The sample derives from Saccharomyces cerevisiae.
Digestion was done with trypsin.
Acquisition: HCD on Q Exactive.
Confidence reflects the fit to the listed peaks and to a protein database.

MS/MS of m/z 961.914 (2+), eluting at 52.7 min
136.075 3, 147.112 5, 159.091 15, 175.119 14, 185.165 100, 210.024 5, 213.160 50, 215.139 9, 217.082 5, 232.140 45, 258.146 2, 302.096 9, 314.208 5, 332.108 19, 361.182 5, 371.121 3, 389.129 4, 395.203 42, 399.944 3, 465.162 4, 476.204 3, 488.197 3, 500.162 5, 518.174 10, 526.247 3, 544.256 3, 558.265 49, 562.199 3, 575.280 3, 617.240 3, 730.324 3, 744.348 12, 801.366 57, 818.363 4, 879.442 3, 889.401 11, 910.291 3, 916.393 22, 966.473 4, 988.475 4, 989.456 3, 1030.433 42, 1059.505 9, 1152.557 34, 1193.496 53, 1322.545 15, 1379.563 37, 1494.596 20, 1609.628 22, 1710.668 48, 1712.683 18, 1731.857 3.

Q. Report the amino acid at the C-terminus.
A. R, that is, arginine.

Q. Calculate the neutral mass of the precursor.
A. 1921.813 Da [(m/z − 1.00728) × 2].

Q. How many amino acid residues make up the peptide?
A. It has 16 residues.

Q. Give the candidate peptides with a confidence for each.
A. VITDDGEYNDGWYYGR, near certain

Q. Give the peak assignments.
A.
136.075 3 [Y immonium], 147.112 5 [none], 159.091 15 [W immonium], 175.119 14 [y1], 185.165 100 [a2], 210.024 5 [none], 213.160 50 [b2], 215.139 9 [internal-IT], 217.082 5 [internal-TD], 232.140 45 [y2], 258.146 2 [none], 302.096 9 [internal-DGE], 314.208 5 [b3], 332.108 19 [internal-TDD], 361.182 5 [none], 371.121 3 [none], 389.129 4 [internal-TDDG], 395.203 42 [y3], 399.944 3 [none], 465.162 4 [internal-DGEY], 476.204 3 [none], 488.197 3 [none], 500.162 5 [none], 518.174 10 [none], 526.247 3 [b5-H2O], 544.256 3 [b5], 558.265 49 [y4], 562.199 3 [none], 575.280 3 [none], 617.240 3 [none], 730.324 3 [b7], 744.348 12 [y5], 801.366 57 [y6], 818.363 4 [none], 879.442 3 [none], 889.401 11 [none], 910.291 3 [none], 916.393 22 [y7], 966.473 4 [none], 988.475 4 [none], 989.456 3 [none], 1030.433 42 [y8], 1059.505 9 [none], 1152.557 34 [none], 1193.496 53 [y9], 1322.545 15 [y10], 1379.563 37 [y11], 1494.596 20 [y12], 1609.628 22 [y13], 1710.668 48 [y14], 1712.683 18 [none], 1731.857 3 [none].

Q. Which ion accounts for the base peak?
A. m/z 185.165 is due to a2, that is, the first 2 residues (VI), charge 1+, minus CO.

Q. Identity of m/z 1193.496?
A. mz=1193.496; ion=y9; description=the last 9 residues (YNDGWYYGR), charge 1+

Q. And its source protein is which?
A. BEM1-interacting protein 1 (BOI1, P38041), residues 42 to 57.